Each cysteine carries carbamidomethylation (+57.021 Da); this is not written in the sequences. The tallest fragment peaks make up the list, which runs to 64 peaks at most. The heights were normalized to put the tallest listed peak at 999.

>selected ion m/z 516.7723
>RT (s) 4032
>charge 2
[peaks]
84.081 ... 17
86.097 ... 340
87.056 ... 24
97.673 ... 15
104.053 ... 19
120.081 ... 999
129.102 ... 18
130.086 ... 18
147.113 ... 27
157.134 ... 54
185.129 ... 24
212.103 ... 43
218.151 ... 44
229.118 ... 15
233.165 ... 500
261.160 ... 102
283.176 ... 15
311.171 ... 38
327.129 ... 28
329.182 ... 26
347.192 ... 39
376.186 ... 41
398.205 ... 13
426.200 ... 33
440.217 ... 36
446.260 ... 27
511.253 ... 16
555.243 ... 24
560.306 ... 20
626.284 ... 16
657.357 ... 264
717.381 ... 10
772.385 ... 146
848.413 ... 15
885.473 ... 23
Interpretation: FLDPNVEAK
Est. probability: 0.99
Modified residues: none | Calculated monoisotopic mass: 1031.5288 Da | Precursor error: +1.2 ppm | Matched intensity: 93% | Bond coverage: 8 of 8 | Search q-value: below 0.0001 | Protein match: Ribosomal protein L11, putative (LtaPh_2722900, A0A640KJI4) | Protein's organism: Leishmania tarentolae | Observed mass: 1031.530 Da | Order taken from the database: none
Peak labels: y1 at 147.113, y2 at 218.151, y3 at 347.192, y4 at 446.260, y5 at 560.306, y6 at 657.357, y6^2 at 329.182, y7 at 772.385, y8 at 885.473, b2 at 261.160, b3 at 376.186, y1-H2O at 129.102, y1-NH3 at 130.086, a2 at 233.165, PN internal at 212.103, LD internal at 229.118, PNV internal at 311.171, DPN internal at 327.129, DPNV internal at 426.200, LDPN internal at 440.217, PNVEA internal at 511.253, immonium K-NH3 at 84.081, immonium L/I at 86.097, immonium N at 87.056, immonium F at 120.081

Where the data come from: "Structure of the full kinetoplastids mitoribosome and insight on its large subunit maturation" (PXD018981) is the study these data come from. Species in the dataset: Leishmania tarentolae and Trypanosoma cruzi cruzi. Digestion: trypsin. Instrument: Q Exactive.